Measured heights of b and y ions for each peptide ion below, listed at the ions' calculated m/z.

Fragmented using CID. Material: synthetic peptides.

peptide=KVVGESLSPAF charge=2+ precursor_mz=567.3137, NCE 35
800.4512=100% = b8 | 334.1761=68% = y3 | 513.3031=44% = b5 | 968.5411=41% = b10 | 713.4192=34% = b7 | 621.3243=32% = y6 | 421.2082=30% = y4 | 484.7742=17% = b10²⁺
807.3883=15% = y8 | 906.4567=11% = y9 | 327.2391=9% = b3 | 449.2556=9% = b9²⁺ | 600.3351=4% = b6 | 166.0863=4% = y1 | 384.2605=3% = b4 | 237.1234=3% = y2
228.1707=3% = b2 | 534.2922=2% = y5 | 750.3668=1% = y7 | 897.5040=1% = b9 | 400.7292=1% = b8²⁺ | 300.6712=1% = b6²⁺ | 257.1552=1% = b5²⁺ | 357.2133=1% = b7²⁺
1005.5251=1% = y10

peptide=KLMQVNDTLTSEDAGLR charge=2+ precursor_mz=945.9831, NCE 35
660.3311=100% = y6 | 373.2268=79% = b3 | 616.3212=49% = b11²⁺ | 695.8441=43% = y13²⁺ | 930.4713=35% = b8 | 759.8734=33% = y14²⁺ | 1390.6809=23% = y13 | 1518.7395=19% = y14
714.3967=13% = b6 | 848.4108=11% = y8 | 345.2245=11% = y3 | 1762.8640=10% = y16 | 802.3853=10% = b15²⁺ | 1043.5554=8% = b9 | 825.3936=8% = y15²⁺ | 858.9273=8% = b16²⁺
829.4236=7% = b7 | 1177.5696=6% = y11 | 747.3632=5% = y7 | 738.3560=5% = b13²⁺ | 961.4949=5% = y9 | 1062.5426=5% = y10 | 600.3538=5% = b5 | 1231.6351=5% = b11
1603.7632=5% = b15 | 646.3099=4% = y12²⁺ | 465.7393=4% = b8²⁺ | 522.2813=4% = b9²⁺ | 1716.8473=3% = b16 | 1475.7046=3% = b13 | 531.2885=2% = y5 | 589.2884=2% = y11²⁺
1360.6777=2% = b12 | 1649.7799=2% = y15 | 481.2511=2% = y9²⁺ | 416.2616=2% = y4 | 1291.6124=2% = y12 | 288.2030=1% = y2

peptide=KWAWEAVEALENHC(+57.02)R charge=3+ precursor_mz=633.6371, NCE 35
885.9045=100% = y14²⁺ | 792.8648=37% = y13²⁺ | 757.3463=11% = y12²⁺ | 715.2940=8% = y5 | 586.2515=7% = y4 | 828.3781=6% = y6 | 599.7853=6% = y10²⁺ | 450.2112=4% = y7²⁺
335.1496=4% = y2 | 664.3066=4% = y11²⁺ | 1000.4887=4% = b8 | 899.4152=4% = y7 | 472.2085=3% = y3 | 1071.5258=3% = b9 | 1028.4578=3% = y8 | 782.8808=3% = b13²⁺
772.3777=2% = b6 | 536.2665=2% = b9²⁺ | 514.7325=2% = y8²⁺ | 564.2667=2% = y9²⁺ | 871.4461=2% = b7 | 1127.5262=1% = y9 | 315.1815=1% = b2 | 500.7480=1% = b8²⁺
592.8086=1% = b10²⁺ | 572.2980=1% = b4 | 358.1507=1% = y5²⁺ | 862.8961=1% = b14²⁺ | 386.2187=1% = b3 | 701.3406=1% = b5 | 414.6927=1% = y6²⁺ | 436.2267=1% = b7²⁺
1184.6099=1% = b10 | 1313.6525=1% = b11 | 1198.5634=1% = y10 | 714.3513=1% = b12²⁺ | 293.6294=1% = y4²⁺ | 1327.6060=1% = y11 | 657.3299=1% = b11²⁺ | 1427.6954=1% = b12
236.6079=1% = y3²⁺ | 1724.7849=1% = b14